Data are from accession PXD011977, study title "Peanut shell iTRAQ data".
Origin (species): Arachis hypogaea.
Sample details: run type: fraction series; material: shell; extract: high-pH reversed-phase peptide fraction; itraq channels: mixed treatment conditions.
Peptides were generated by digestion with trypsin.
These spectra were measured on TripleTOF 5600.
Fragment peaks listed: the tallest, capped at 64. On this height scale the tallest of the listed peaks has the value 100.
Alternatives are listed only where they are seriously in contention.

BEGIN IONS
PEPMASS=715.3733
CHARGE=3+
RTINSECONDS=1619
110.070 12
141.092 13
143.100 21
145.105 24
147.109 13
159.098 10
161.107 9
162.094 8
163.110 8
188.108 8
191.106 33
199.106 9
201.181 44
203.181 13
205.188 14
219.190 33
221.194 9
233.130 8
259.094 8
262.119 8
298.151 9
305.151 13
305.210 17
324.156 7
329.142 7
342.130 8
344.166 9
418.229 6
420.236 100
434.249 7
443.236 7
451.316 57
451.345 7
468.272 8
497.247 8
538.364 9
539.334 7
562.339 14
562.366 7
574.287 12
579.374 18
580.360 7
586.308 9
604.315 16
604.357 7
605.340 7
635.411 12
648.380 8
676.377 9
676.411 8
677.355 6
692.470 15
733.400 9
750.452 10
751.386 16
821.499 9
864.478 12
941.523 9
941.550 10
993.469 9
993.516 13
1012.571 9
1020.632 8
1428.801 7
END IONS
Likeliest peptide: (itraq8)-DPSFNQMAEQLQK(itraq8)
Conf.: near certain, 99%
Formula: C79[13C]14H150N24[15N]2O29S
Calculated monoisotopic mass: 2143.1193 Da
Precursor neutral mass: 2143.098 Da
Ion assignments: y_1 at 451.316; y_2 at 579.374; b_1 at 420.236; b_3 at 604.315; b_4 at 751.386; y_2-NH3 at 562.339; b_3-H2O at 586.308; internal AEQ at 329.142; intact tag at 305.210